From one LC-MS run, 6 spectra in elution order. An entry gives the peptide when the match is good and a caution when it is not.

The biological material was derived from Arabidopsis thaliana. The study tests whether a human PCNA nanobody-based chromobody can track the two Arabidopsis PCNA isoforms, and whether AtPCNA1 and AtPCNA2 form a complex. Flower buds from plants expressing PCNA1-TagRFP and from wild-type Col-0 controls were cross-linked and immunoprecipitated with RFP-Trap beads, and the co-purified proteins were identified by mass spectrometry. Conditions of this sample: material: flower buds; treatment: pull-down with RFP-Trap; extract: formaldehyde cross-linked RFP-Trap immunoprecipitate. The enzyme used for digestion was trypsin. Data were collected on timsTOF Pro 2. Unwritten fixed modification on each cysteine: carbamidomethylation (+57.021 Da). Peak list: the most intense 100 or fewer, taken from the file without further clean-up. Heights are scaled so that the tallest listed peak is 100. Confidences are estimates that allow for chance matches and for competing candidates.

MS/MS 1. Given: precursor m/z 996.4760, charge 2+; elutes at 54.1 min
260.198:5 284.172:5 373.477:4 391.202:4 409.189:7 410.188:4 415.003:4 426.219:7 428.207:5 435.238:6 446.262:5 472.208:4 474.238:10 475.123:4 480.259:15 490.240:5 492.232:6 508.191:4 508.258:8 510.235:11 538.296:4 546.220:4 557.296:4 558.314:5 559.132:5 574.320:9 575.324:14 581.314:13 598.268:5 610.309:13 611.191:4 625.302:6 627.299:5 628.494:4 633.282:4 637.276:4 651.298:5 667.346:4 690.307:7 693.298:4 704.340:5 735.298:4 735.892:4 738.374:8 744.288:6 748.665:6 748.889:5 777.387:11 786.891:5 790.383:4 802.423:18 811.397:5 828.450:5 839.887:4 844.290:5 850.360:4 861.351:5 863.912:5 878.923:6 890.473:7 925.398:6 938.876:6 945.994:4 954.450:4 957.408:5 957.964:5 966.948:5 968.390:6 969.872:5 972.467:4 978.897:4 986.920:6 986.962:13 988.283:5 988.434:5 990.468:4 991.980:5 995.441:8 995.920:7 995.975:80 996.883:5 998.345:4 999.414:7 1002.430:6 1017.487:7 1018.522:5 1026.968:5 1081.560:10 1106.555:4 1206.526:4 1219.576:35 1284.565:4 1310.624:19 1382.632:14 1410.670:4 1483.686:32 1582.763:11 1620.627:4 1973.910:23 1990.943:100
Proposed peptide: GFGFVTYDSSQEVQN[+0.9840]AIK picked at isotope +1, probability 0.80
Assigned peaks: 260.198 y2 +IK, 446.262 y4 +N[+0.9840]A, 574.320 y5 +Q, 802.423 y7 +EV, 1219.576 y11, 1382.632 y12 +Y, 1483.686 y13 +T, 1582.763 y14 +V, 409.189 b4, 508.258 b5 +V, 557.296 y5-NH3, 490.240 b5-H2O, 480.259 a5, 986.962 parent-H2O²⁺, 995.975 parent²⁺, 1990.943 parent, 472.208 int EVQN[+0.9840], 575.324 y5 13C

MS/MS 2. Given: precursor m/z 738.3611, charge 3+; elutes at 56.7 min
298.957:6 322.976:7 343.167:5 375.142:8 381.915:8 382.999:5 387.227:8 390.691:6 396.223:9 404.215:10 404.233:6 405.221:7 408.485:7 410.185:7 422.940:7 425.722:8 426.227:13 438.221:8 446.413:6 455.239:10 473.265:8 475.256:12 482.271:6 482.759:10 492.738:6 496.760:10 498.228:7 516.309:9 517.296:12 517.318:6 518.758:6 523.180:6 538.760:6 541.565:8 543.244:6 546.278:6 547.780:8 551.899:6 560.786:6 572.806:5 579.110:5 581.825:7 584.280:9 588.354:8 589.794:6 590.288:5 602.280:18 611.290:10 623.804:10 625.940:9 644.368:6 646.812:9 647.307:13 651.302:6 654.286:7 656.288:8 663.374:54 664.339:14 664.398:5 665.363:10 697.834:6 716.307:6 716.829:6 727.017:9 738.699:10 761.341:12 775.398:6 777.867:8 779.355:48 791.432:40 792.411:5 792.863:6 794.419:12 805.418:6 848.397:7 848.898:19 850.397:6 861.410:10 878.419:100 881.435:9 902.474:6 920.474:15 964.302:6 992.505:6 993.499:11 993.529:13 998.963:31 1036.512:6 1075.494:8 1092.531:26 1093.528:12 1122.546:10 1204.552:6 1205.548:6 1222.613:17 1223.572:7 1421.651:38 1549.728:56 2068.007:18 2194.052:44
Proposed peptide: LGEHNIDVLEGN[+0.9840]EQFINAAK picked at isotope +1, probability 0.75
Assigned peaks: 516.309 y5, 663.374 y6 +F, 791.432 y7 +Q, 396.223 y7²⁺, 920.474 y8 +E, 1092.531 y10 +GN[+0.9840], 611.290 y11²⁺ +E, 664.339 b6, 779.355 b7 +D, 878.419 b8 +V, 560.786 b10²⁺ +LE, 646.812 b12²⁺ +GN[+0.9840], 1421.651 b13 +E, 1549.728 b14 +Q, 848.898 b15²⁺ +F, 902.474 y8-H2O, 1075.494 y10-NH3, 1204.552 y11-NH3, 602.280 y11-H2O²⁺, 647.307 b6-NH3, 761.341 b7-H2O, 861.410 b8-NH3, 1093.528 y10 13C, 1205.548 y11-NH3 13C

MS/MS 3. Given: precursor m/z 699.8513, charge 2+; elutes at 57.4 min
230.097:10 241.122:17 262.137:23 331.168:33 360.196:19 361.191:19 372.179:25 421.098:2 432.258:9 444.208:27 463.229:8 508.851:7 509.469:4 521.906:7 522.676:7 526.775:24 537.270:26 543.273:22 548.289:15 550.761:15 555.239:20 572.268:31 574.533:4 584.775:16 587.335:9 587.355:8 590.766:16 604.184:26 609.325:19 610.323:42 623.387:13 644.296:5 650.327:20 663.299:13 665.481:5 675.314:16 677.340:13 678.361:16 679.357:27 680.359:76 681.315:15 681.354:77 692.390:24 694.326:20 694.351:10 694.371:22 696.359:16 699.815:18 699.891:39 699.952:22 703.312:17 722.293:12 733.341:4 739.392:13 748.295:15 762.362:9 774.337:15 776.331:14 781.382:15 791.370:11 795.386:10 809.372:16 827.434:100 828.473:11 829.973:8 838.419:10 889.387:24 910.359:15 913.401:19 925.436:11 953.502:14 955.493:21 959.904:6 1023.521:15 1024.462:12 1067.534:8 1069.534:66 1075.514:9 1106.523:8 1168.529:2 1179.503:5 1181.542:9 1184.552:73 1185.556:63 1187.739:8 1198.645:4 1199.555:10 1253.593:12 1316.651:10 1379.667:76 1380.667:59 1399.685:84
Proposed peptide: TLN[+0.9840]NQFASFIDK, probability 0.98
PTMs: deamidation on N3
Molecular formula: C63H95N15O21
Error: +3.8 ppm
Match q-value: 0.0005
Order not shown by the fragments: T1-L2, S8-F9, D11-K12
Assigned peaks: 262.137 y2 +DK, 609.325 y5 +SFI, 680.359 y6 +A, 827.434 y7 +F, 955.493 y8 +Q, 1069.534 y9 +N, 1184.552 y10 +N[+0.9840], 444.208 b4, 572.268 b5 +Q, 1024.462 b9, 555.239 b5-NH3, 1185.556 y10 13C

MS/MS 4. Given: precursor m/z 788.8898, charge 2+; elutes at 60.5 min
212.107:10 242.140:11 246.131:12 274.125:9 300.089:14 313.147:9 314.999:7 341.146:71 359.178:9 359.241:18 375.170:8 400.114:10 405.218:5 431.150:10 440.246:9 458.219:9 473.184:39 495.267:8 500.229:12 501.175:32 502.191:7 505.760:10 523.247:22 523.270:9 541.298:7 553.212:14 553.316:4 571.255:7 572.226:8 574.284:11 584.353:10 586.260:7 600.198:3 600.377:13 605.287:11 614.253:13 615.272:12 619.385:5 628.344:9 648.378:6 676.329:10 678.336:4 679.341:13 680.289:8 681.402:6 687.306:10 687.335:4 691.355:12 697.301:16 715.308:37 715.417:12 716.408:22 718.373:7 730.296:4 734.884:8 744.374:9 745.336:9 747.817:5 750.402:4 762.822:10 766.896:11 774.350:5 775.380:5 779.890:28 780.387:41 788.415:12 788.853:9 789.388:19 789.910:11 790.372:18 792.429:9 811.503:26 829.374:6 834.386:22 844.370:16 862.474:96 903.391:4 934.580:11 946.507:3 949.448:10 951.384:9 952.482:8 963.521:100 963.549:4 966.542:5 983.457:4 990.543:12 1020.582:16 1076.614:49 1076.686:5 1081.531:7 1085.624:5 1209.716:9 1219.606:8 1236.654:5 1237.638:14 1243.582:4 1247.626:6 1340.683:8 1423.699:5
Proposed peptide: [+26.0157]-AGGECLTFDQLALR, probability 0.85
PTMs: an acetaldehyde adduct on the N-terminus
Error: -4.1 ppm
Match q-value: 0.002
Order not shown by the fragments: A1-G3, Q10-L11, A12-R14
Assigned peaks: 359.241 y3 +ALR, 600.377 y5 +QL, 715.417 y6 +D, 862.474 y7 +F, 963.521 y8 +T, 1076.614 y9 +L, 1236.654 y10 +C, 212.107 b3 +[+26.0157]-AGG, 341.146 b4 +E, 501.175 b5 +C, 614.253 b6 +L, 715.308 b7 +T, 946.507 y8-NH3, 1219.606 y10-NH3, 697.301 b7-H2O, 844.370 b8-H2O, 473.184 a5, 779.890 parent-H2O²⁺, 780.387 parent-NH3²⁺, 375.170 int CLT

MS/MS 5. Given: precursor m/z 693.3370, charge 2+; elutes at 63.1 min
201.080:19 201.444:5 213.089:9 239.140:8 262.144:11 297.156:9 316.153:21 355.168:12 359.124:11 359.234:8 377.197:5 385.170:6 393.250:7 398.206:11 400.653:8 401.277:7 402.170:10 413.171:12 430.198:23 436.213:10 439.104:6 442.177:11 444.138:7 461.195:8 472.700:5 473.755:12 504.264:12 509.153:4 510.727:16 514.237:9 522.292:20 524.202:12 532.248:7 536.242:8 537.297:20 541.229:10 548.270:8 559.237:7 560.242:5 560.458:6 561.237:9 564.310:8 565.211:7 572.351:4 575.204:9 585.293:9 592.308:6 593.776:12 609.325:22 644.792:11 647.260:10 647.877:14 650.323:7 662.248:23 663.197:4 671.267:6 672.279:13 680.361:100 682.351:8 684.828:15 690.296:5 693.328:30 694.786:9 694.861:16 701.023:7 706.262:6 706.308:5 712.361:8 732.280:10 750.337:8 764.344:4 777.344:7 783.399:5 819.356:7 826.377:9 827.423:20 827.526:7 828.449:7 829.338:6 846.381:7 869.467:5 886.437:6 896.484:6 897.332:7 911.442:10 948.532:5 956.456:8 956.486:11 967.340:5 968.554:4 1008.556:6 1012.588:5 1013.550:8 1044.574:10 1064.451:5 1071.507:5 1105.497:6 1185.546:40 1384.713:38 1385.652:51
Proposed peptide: SLNN[+0.9840]Q[+0.9840]FASFIDK, probability 0.65 / SLN[+0.9840]NQ[+0.9840]FASFIDK, probability 0.30
Protein: Keratin, type II cytoskeletal 1 (KRT1, P04264)
Assigned peaks (top candidate): 262.144 y2 +DK, 522.292 y4 +FI, 609.325 y5 +S, 680.361 y6 +A, 827.423 y7 +F, 956.486 y8 +Q[+0.9840], 1071.507 y9 +N[+0.9840], 1185.546 y10 +N, 430.198 b4, 559.237 b5 +Q[+0.9840], 706.308 b6 +F, 777.344 b7 +A, 592.308 y5-NH3, 297.156 b3-H2O, 413.171 b4-NH3, 541.229 b5-H2O, 846.381 b8-H2O, 684.828 parent-NH3²⁺, 359.124 int NN[+0.9840]Q[+0.9840], 560.242 b5 13C

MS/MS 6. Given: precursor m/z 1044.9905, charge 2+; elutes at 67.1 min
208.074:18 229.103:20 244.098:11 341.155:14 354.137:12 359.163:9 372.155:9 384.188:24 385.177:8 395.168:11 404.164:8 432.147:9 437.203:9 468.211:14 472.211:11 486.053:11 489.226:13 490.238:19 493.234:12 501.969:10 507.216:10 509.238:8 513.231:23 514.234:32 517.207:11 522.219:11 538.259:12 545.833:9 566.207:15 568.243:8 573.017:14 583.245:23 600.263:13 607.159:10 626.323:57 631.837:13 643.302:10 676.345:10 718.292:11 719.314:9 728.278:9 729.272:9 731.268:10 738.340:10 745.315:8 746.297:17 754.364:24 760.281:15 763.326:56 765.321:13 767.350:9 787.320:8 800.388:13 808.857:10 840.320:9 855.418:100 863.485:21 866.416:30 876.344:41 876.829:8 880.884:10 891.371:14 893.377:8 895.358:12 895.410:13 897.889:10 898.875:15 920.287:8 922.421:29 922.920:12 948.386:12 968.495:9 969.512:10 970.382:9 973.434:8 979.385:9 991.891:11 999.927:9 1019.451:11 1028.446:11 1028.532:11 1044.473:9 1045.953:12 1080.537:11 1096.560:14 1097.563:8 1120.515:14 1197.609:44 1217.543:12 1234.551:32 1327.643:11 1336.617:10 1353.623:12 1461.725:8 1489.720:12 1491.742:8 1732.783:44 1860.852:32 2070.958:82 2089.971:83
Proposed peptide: DIENQYETQITQIEHEV, probability 0.99
PTMs: none
Molecular formula: C89H137N23O35
Error: +0.8 ppm
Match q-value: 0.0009
Protein: Keratin, type I cytoskeletal 9 (KRT9, P35527)
Order not shown by the fragments: D1-I2, H15-V17
Assigned peaks: 384.188 y3 +HEV, 513.231 y4 +E, 626.323 y5 +I, 754.364 y6 +Q, 855.418 y7 +T, 968.495 y8 +I, 1096.560 y9 +Q, 1197.609 y10 +T, 1489.720 y12 +YE, 866.416 y14²⁺ +NQ, 1860.852 y15 +E, 472.211 b4, 600.263 b5 +Q, 763.326 b6 +Y, 1234.551 b10, 800.388 y13-H2O²⁺, 922.421 y15-NH3²⁺, 583.245 b5-NH3, 745.315 b6-H2O, 746.297 b6-NH3, 1217.543 b10-NH3, 509.238 int IEHE, 522.219 int QYET, 922.920 y15-NH3²⁺ 13C, 1097.563 y9 13C